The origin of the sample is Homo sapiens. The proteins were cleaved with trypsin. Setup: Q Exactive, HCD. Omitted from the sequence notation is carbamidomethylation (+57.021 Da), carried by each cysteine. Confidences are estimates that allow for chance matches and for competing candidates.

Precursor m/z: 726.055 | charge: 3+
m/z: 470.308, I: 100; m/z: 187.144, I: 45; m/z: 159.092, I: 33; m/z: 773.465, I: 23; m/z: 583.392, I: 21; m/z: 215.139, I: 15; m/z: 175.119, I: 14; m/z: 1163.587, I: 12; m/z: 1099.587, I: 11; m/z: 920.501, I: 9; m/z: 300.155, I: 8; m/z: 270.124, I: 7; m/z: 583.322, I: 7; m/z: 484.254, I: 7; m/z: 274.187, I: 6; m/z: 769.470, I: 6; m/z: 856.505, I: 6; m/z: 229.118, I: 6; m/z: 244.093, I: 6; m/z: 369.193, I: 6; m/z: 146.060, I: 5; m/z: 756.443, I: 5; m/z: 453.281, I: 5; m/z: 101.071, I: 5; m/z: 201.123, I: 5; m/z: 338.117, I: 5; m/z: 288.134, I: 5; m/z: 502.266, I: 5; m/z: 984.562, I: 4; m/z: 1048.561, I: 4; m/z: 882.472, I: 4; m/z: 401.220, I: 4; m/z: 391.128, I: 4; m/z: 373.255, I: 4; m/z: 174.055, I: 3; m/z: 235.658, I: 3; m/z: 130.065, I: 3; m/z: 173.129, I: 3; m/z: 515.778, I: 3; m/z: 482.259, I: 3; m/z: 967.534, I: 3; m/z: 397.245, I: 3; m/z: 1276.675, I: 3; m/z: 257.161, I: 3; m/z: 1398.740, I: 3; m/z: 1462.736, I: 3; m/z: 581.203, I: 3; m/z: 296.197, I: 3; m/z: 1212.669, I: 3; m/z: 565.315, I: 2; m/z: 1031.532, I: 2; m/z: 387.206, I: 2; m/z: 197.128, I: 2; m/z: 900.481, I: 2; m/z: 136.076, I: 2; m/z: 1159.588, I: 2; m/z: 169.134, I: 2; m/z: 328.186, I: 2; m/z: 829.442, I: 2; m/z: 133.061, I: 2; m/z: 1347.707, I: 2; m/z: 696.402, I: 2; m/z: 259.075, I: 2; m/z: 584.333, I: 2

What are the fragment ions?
{"imm Q": 101.07, "imm W": 159.09, "int. TV-CO": 173.13, "y1": 175.12, "a2": 187.14, "b2-H2O": 197.13, "int. TV": 201.12, "b2": 215.14, "int. LD": 229.12, "y4++": 235.66, "int. DQ": 244.09, "y2-NH3": 257.16, "int. WT-H2O": 270.12, "y2": 274.19, "int. WT": 288.13, "int. PVV": 296.20, "int. LDA": 300.16, "int. VLD": 328.19, "int. M[+15.9949]W[+3.9949]": 338.12, "int. WTV-H2O": 369.19, "y3": 373.26, "int. WTV": 387.21, "int. DQM[+15.9949]": 391.13, "b3": 401.22, "y4-NH3": 453.28, "y4": 470.31, "b4-H2O": 484.25, "b4": 502.27, "int. DQM[+15.9949]W[+3.9949]": 581.20, "b5-H2O": 583.32, "y5": 583.39, "b6-H2O": 696.40, "y6-NH3": 756.44, "y6": 773.47, "b7": 829.44, "y7-CH4SO": 856.51, "b8-H2O": 882.47, "b8": 900.48, "y7": 920.50, "y8-CH4SO": 984.56, "y8-NH3": 1031.53, "y8": 1048.56, "y9-CH4SO": 1099.59, "y9": 1163.59, "y10-CH4SO": 1212.67, "y10": 1276.68, "y11": 1347.71, "y12-CH4SO": 1398.74, "y12": 1462.74}

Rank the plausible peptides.
TLWTVLDAIDQM[+15.9949]W[+3.9949]LPVVR, 0.90

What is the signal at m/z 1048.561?
You are looking at y8 at m/z 1048.561, which corresponds to the last 8 residues (QMWLPVVR), charge 1+.

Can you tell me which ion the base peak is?
m/z 470.308 is identified as y4, representing the last 4 residues (PVVR), charge 1+.

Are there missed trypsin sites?
Zero.